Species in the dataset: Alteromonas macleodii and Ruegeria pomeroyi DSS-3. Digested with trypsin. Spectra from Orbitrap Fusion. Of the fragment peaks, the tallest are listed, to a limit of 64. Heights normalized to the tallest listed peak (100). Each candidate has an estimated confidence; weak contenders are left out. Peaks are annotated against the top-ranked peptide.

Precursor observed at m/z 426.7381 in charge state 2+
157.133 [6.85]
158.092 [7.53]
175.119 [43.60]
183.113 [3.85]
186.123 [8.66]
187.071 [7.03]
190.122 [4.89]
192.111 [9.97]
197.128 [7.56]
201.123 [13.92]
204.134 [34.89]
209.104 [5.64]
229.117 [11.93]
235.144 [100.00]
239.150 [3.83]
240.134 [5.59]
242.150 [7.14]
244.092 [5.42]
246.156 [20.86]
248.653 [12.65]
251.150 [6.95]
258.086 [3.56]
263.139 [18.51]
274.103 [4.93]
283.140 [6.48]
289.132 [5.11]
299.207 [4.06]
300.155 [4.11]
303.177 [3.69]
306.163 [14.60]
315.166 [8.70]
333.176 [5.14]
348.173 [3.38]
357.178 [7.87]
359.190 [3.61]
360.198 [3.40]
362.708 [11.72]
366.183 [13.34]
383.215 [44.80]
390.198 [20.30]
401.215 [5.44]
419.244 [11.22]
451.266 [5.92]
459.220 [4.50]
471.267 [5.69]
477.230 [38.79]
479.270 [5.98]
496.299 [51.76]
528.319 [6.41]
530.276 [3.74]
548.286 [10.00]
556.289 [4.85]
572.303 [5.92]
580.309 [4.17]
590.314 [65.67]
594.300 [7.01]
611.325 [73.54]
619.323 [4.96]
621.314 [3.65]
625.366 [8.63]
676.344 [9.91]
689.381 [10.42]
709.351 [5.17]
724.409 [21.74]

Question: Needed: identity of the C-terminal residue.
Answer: The residue is arginine (R).

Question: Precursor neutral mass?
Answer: Take the m/z, subtract 1.00728, multiply what remains by 2, and you get 851.462 Da.

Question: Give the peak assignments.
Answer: y1 at 175.119 | y2 at 246.156 | y3 at 383.215 | y4 at 496.299 | y4²⁺ at 248.653 | y5 at 611.325 | y5²⁺ at 306.163 | y6 at 724.409 | y6²⁺ at 362.708 | b3 at 242.150 | b4 at 357.178 | y1-NH3 at 158.092 | y4-NH3 at 479.270 | y5-NH3 at 594.300 | internal-ALD at 300.155

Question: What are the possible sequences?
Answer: GALDIHAR
Confidence: confident
Further peaks fit a co-eluting peptide: YVLSGEGK, 2+, precursor 426.73. Ions: y2 at 204.134 | b2 at 263.139 | y3 at 333.176 | y4 at 390.198 | y5 at 477.230 | y6 at 590.314 | y7 at 689.381